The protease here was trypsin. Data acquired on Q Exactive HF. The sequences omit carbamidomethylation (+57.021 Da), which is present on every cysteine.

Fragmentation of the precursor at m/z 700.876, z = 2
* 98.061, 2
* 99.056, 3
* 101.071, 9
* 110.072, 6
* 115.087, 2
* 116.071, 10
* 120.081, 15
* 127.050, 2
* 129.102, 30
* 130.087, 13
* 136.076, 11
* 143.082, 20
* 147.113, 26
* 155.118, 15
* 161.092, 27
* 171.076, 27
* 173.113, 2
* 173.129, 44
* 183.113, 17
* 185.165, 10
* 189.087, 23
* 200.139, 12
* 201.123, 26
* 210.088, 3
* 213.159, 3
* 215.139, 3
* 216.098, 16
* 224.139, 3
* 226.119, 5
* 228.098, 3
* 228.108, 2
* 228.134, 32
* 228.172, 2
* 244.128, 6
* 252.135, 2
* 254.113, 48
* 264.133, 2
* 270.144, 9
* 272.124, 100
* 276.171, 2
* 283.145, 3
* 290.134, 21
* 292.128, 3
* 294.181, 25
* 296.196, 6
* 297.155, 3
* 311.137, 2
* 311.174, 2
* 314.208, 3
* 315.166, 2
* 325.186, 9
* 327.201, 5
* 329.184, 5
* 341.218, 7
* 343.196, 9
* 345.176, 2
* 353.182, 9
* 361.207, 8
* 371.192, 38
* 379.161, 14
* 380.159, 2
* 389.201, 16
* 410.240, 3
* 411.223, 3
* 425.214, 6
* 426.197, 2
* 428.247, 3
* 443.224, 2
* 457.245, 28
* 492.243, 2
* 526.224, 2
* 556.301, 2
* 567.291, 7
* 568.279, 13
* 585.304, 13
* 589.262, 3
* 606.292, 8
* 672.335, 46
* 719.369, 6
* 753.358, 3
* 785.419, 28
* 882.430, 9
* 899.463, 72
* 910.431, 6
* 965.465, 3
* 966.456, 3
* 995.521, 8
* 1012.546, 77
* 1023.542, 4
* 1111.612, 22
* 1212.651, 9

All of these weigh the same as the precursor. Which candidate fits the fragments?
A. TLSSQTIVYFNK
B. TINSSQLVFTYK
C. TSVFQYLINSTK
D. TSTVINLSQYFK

Choice D (TSTVINLSQYFK). Per candidate, the matched b and y ions number 4 for A, 4 for B, 3 for C and 13 for D.

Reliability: 99%
Annotation: 101.071 = immonium Q | 120.081 = immonium F | 129.102 = y1-18 | 130.087 = y1-17 | 136.076 = immonium Y | 147.113 = y1 | 161.092 = a2 | 171.076 = b2-18 | 173.129 = internal-TV-28 | 183.113 = internal-TV-18 | 185.165 = internal-VI-28 | 189.087 = b2 | 200.139 = internal-IN-28 | 201.123 = internal-TV | 213.159 = internal-VI | 216.098 = internal-SQ | 228.134 = internal-IN | 264.133 = internal-QY-28 | 272.124 = b3-18 | 276.171 = y2-18 | 283.145 = internal-YF-28 | 290.134 = b3 | 292.128 = internal-QY | 294.181 = y2 | 296.196 = internal-TVI-18 | 297.155 = internal-NLS-18 | 311.137 = internal-YF | 311.174 = internal-LSQ-18 | 314.208 = internal-TVI | 315.166 = internal-NLS | 327.201 = internal-VIN | 329.184 = internal-LSQ | 341.218 = internal-INL | 361.207 = a4 | 371.192 = b4-18 | 379.161 = internal-SQY | 389.201 = b4 | 428.247 = internal-TVIN | 443.224 = internal-NLSQ | 457.245 = y3 | 492.243 = internal-LSQY | 567.291 = y4-18 | 568.279 = y4-17 | 585.304 = y4 | 672.335 = y5 | 785.419 = y6 | 882.430 = y7-17 | 899.463 = y7 | 995.521 = y8-17 | 1012.546 = y8 | 1111.612 = y9 | 1212.651 = y10